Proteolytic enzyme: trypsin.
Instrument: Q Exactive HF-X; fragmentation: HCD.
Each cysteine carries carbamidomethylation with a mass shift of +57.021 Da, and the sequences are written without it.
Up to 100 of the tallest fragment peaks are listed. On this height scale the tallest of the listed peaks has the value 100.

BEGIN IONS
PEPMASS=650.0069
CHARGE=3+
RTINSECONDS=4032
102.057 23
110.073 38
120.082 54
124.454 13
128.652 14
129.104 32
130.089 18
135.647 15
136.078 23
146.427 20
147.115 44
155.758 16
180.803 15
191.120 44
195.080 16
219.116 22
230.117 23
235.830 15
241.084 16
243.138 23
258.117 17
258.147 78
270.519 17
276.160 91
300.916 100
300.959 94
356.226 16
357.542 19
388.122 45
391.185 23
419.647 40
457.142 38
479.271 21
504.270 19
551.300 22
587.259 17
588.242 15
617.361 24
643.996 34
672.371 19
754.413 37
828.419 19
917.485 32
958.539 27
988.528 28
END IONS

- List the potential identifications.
  QEM[Oxidation]SLIELAYHILDEK
Estimated probability: 99%

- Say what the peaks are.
  y1	147.12
y2	276.16
y3	391.19
y4	504.27
y5	617.36
y6	754.41
y7	917.49
y8	988.53
y9²⁺	551.30
y11²⁺	672.37
b2	258.12
y1-H2O	129.10
y1-NH3	130.09
y2-H2O	258.15
b2-NH3	241.08
b3-NH3	388.12
b5-H2O	587.26
b5-NH3	588.24
b14-NH3²⁺	828.42
a2	230.12
parent-H2O³⁺	644.00
internal IE	243.14
imm. E	102.06
imm. H	110.07
imm. Y	136.08

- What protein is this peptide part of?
  Probable DNA-directed RNA polymerase subunit delta (rpoE, A0A1D2LST6, Brochothrix thermosphacta), residues 12 to 27.